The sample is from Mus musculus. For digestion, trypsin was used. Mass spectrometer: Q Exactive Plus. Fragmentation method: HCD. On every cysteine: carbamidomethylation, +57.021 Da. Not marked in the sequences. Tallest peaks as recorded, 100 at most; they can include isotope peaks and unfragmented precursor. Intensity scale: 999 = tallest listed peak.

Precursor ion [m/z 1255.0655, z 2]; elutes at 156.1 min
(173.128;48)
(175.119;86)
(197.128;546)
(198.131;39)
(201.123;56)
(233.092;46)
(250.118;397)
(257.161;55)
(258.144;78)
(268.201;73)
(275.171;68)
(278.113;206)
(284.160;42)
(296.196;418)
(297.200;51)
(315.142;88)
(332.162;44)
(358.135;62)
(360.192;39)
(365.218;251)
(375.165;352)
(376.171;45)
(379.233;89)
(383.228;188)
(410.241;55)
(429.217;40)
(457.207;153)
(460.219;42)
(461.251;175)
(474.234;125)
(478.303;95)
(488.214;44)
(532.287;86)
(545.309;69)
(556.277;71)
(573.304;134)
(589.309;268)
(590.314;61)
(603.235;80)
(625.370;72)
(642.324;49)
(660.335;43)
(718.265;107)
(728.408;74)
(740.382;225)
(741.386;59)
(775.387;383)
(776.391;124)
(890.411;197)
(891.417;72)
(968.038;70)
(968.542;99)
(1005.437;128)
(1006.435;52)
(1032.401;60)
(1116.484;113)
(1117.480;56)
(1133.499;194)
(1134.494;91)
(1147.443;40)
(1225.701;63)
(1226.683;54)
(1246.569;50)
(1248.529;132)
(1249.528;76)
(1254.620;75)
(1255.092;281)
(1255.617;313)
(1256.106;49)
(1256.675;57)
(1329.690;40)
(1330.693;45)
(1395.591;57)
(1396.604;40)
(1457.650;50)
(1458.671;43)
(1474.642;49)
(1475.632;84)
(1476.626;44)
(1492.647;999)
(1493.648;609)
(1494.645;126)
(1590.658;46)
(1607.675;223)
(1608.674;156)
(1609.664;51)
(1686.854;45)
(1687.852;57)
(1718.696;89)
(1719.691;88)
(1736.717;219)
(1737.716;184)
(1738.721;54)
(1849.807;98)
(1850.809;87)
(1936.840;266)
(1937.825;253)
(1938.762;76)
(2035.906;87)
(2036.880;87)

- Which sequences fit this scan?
    NYPVVSIEDPFDQDDWGAWQK | 0.99

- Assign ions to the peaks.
  173.128: int(SI-CO); 197.128: int(PV); 198.131: int(PV) iso1; 201.123: int(SI); 250.118: a2; 257.161: y2-H2O; 258.144: y2-NH3; 275.171: y2; 278.113: b2; 296.196: int(PVV); 297.200: int(PVV) iso1; 315.142: int(WQ); 358.135: b3-NH3; 360.192: int(YPV); 375.165: b3; 376.171: b3 iso1; 383.228: int(PVVS); 457.207: b4-NH3; 461.251: y3; 474.234: b4; 488.214: int(PFDQ); 532.287: y4; 545.309: a5; 556.277: b5-NH3; 573.304: b5; 589.309: y5; 590.314: y5 iso1; 642.324: b6-H2O; 660.335: b6; 718.265: int(PFDQDD); 775.387: y6; 776.391: y6 iso1; 890.411: y7; 891.417: y7 iso1; 1005.437: y8; 1006.435: y8 iso1; 1116.484: y9-NH3; 1117.480: y9-NH3 iso1; 1133.499: y9; 1134.494: y9 iso1; 1246.569: precursor-NH3²⁺; 1248.529: y10; 1249.528: y10 iso1; 1395.591: y11; 1396.604: y11 iso1; 1474.642: y12-H2O; 1475.632: y12-NH3; 1476.626: y12-NH3 iso1; 1492.647: y12; 1493.648: y12 iso1; 1494.645: y12 iso2; 1590.658: y13-NH3; 1607.675: y13; 1608.674: y13 iso1; 1609.664: y13 iso2; 1718.696: y14-H2O; 1719.691: y14-H2O iso1; 1736.717: y14; 1737.716: y14 iso1; 1738.721: y14 iso2; 1849.807: y15; 1850.809: y15 iso1; 1936.840: y16; 2035.906: y17

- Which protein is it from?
  Alpha-enolase (Eno1, P17182), residues 286 to 306.

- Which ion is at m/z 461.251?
  m/z 461.251 is identified as y3, representing the last 3 residues (WQK), charge 1+.

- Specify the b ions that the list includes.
  b2, b3, b4, b5 and b6.